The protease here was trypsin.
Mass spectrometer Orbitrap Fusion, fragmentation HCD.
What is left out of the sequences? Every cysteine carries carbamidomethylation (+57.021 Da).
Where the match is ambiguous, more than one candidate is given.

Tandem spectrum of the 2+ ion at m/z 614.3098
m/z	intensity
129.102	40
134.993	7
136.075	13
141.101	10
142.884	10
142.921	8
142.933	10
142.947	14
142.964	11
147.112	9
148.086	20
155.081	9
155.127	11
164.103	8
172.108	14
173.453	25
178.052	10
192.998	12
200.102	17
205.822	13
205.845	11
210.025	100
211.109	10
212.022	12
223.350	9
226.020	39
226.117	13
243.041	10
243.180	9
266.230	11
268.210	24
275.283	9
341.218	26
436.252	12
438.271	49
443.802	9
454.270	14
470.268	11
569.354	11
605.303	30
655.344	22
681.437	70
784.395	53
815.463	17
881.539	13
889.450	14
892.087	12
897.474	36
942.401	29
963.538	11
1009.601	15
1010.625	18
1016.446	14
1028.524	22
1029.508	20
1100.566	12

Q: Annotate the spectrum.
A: {"155.127": "y1+", "268.210": "y2+", "470.268": "y4+", "655.344": "y6+", "784.395": "y7+", "897.474": "y8+", "1028.524": "y9+", "200.102": "b2+", "942.401": "b9-H2O+", "172.108": "a2+", "605.303": "prec-H2O++"}

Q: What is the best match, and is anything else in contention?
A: QAMLENASDIK[Label:13C(6)15N(2)]
Confidence in the match: very high

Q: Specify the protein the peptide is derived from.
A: ATP-binding cassette sub-family F member 1 (ABCF1, Q8NE71), residues 295 to 305.

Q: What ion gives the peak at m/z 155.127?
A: The peak at m/z 155.127 is assigned to y1+, which represents the last residue (K), charge 1+.

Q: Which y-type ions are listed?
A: y1, y2, y4, y6, y7, y8 and y9.

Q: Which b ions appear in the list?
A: b2.